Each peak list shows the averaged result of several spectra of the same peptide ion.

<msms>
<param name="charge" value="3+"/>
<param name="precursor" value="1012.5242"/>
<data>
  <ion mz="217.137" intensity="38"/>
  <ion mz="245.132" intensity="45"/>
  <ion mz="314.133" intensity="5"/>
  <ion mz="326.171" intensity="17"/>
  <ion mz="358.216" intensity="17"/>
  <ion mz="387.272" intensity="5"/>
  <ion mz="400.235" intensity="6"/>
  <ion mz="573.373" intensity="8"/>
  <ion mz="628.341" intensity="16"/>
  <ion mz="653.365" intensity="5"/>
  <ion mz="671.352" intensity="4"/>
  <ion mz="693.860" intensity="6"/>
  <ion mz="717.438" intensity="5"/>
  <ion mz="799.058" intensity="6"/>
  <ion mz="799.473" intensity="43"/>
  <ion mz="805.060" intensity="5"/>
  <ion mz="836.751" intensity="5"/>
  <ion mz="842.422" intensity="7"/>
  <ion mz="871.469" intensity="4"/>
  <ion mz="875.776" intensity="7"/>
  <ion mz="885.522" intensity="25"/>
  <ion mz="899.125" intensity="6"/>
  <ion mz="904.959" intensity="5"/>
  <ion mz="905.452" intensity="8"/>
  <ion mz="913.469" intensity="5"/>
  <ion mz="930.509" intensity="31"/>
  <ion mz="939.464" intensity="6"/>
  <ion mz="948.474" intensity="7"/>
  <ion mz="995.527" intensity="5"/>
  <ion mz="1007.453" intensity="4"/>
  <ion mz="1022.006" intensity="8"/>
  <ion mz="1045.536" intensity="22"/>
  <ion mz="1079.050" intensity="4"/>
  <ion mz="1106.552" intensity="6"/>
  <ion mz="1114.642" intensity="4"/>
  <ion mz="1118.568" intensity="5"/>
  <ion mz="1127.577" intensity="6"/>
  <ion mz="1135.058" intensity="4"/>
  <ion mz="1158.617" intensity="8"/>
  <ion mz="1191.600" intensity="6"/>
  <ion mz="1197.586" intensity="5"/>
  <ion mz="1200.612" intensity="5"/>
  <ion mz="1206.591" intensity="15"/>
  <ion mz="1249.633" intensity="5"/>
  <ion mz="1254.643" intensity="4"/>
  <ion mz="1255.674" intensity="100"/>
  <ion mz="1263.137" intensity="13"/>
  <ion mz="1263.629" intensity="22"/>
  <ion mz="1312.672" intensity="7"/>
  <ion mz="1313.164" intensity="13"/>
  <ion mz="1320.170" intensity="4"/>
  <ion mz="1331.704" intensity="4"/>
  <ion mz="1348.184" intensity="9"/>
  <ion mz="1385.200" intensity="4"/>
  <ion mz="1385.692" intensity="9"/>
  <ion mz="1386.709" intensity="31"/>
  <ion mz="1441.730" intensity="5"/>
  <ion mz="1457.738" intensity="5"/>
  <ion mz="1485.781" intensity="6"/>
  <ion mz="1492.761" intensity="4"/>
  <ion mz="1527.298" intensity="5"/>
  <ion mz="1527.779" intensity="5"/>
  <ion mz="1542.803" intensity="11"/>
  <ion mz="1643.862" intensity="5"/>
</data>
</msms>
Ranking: {"I(+31.99)SFPAGSGLVAFAAATGVMPLDMPESVLVR": "strong"}
Mods: dioxidation on I1; Elemental formula: C136H219N33O41S2; Backbone bonds with an ion: 11 of 29; Protein: Aconitate hydratase B (acnB, P36683); Residues: 506-535; Order taken from the database: I1-A15, P24-E25, S26-V27, L28-R30
Explained peaks: 387.272: y3 | 573.373: y5 | 799.473: y7 | 400.235: y7^2+ | 930.509: y8 | 1045.536: y9 | 1158.617: y10 | 1255.674: y11 | 628.341: y11^2+ | 1386.709: y12 | 693.860: y12^2+ | 1485.781: y13 | 1542.803: y14 | 1643.862: y15 | 1079.050: y21-17^2+ | 217.137: int. FP-28 | 245.132: int. FP | 314.133: int. PES | 326.171: int. PLD

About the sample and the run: The origin of the sample is Escherichia coli. Spectra were acquired by HCD fragmentation.